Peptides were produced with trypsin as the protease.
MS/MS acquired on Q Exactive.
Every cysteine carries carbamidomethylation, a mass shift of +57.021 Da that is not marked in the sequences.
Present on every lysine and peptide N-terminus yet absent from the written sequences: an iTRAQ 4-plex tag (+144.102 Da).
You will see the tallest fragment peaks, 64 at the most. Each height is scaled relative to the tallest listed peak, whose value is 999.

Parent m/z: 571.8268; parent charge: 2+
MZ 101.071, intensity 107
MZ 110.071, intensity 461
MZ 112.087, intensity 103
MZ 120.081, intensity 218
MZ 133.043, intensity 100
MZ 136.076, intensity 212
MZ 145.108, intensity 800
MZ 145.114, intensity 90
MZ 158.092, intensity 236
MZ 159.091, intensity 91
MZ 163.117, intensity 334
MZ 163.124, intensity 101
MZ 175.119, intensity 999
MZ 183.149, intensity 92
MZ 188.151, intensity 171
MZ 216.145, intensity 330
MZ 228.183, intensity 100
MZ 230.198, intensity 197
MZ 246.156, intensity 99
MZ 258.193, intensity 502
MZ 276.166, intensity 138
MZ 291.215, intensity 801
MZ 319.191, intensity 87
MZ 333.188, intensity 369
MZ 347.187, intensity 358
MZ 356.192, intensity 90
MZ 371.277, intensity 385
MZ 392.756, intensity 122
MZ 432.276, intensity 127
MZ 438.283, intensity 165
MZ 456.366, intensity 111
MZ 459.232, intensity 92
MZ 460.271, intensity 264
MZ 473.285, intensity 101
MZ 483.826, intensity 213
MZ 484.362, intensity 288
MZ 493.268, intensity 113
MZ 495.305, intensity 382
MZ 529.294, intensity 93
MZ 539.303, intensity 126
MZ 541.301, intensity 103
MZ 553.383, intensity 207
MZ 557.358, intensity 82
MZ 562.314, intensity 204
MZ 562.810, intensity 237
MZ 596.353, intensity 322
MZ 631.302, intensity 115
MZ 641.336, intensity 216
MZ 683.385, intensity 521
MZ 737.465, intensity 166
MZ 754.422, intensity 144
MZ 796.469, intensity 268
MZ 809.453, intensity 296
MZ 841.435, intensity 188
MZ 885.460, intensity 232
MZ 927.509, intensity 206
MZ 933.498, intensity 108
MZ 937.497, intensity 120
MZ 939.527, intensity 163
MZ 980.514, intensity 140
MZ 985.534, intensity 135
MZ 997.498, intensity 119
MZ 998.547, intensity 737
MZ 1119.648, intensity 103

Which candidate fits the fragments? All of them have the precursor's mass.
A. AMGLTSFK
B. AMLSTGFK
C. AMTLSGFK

B
Count the b and y ions that match: 6 for A, 10 for B and 7 for C.

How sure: 99%
Fragment assignments:
| m/z | ion |
|---|---|
| 291.22 | y1+ |
| 438.28 | y2+ |
| 495.31 | y3+ |
| 596.35 | y4+ |
| 683.39 | y5+ |
| 796.47 | y6+ |
| 927.51 | y7+ |
| 216.15 | b1+ |
| 347.19 | b2+ |
| 460.27 | b3+ |
| 333.19 | y5-H2O++ |
| 529.29 | b4-H2O+ |
| 188.15 | a1+ |
| 319.19 | a2+ |
| 432.28 | a3+ |
| 120.08 | imm(F) |
| 145.11 | cleaved tag |